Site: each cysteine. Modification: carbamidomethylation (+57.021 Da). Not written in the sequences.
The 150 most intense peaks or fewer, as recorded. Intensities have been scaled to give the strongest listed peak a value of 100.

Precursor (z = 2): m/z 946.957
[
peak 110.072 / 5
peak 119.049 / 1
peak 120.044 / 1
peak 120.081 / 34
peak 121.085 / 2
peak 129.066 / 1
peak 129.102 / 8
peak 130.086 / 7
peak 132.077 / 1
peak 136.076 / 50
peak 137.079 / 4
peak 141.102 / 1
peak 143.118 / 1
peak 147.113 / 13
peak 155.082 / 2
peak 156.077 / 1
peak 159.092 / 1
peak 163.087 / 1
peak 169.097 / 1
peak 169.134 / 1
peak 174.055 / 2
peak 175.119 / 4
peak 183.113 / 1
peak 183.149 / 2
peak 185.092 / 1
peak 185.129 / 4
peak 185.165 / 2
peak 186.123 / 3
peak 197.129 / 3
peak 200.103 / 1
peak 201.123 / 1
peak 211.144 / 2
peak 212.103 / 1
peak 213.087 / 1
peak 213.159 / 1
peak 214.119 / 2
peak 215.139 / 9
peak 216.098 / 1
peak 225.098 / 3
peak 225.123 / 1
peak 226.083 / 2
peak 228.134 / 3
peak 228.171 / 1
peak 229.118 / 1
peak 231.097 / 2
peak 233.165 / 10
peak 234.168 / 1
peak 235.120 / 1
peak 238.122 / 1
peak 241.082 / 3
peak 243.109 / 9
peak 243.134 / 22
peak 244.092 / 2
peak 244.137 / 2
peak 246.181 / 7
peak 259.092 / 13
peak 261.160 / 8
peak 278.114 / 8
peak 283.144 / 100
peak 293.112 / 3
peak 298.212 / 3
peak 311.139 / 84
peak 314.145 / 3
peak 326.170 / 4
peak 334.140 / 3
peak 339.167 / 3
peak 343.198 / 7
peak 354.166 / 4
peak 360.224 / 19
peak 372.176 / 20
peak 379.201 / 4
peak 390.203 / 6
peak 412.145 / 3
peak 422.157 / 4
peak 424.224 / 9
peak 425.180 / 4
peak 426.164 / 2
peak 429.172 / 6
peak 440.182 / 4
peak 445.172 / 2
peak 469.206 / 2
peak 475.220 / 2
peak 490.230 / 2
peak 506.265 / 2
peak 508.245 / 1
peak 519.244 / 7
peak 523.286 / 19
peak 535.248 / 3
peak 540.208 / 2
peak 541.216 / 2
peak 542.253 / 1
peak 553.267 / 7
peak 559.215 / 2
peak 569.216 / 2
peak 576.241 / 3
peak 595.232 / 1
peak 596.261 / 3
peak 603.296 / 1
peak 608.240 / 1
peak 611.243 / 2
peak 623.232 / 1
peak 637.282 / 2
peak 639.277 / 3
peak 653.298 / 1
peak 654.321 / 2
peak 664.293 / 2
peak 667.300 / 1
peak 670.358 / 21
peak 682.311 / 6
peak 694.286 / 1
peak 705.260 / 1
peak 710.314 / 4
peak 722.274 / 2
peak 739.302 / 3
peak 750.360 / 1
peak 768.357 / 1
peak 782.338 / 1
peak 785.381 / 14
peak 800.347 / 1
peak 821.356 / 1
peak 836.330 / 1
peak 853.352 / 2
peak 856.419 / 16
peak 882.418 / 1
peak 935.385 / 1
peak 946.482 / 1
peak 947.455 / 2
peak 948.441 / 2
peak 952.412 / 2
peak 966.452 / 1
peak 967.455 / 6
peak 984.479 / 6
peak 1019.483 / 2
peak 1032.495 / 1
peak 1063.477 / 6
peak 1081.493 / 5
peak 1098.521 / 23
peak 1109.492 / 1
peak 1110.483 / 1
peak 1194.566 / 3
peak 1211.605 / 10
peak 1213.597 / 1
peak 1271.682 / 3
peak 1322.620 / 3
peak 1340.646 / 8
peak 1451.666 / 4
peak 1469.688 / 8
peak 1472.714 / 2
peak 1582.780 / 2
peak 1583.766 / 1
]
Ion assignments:
  147.11 y1
  246.18 y2
  360.22 y3
  523.29 y4
  670.36 y5
  785.38 y6
  856.42 y7
  984.48 y8
  1098.52 y9
  1211.61 y10
  1340.65 y11
  1469.69 y12
  1582.78 y13
  311.14 b2
  424.22 b3
  553.27 b4
  682.31 b5
  129.10 y1-H2O
  130.09 y1-NH3
  228.17 y2-H2O
  343.20 y3-NH3
  506.27 y4-NH3
  768.36 y6-NH3
  967.46 y8-NH3
  1081.49 y9-NH3
  664.29 b5-H2O
  1019.48 b8-H2O
  283.14 a2
  186.12 internal NV-CO
  200.10 internal QA
  214.12 internal NV
  215.14 internal IE-CO
  225.12 internal IE-H2O
  228.13 internal IN
  231.10 internal EE-CO
  233.17 internal FI-CO
  241.08 internal EE-H2O
  243.11 internal NQ
  243.13 internal IE
  259.09 internal EE
  261.16 internal FI
  278.11 internal YN
  314.15 internal NQA
  334.14 internal ADF
  354.17 internal IEE-H2O
  372.18 internal IEE
  390.20 internal FIE
  425.18 internal FYN
  426.16 internal DFY
  429.17 internal NQAD
  519.24 internal FIEE
  540.21 internal DFYN
  120.08 imm. F
  136.08 imm. Y
  121.09 imm. F+i
  137.08 imm. Y+i
  234.17 internal FI-CO+i
  244.14 internal IE+i
Interpretation: YFIEEINQADFYNVK
Conf.: 0.99
Molecular formula: C89H125N19O27
Monoisotopic mass: 1891.8992 Da
Explained intensity: 78%
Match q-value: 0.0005
Precursor neutral mass: 1891.899 Da

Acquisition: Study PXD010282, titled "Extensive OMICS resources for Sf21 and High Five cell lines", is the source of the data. Species listed for the study: Spodoptera frugiperda and Trichoplusia ni. Sample details: strain: Sf21; material: cells; extract: tryptic peptides, high pH reversed-phase prefractionated; method: MaxQuant Andromeda peak list, HCD FTMS. For digestion, trypsin was used. The software merged each recognised isotope cluster into one peak at charge 1.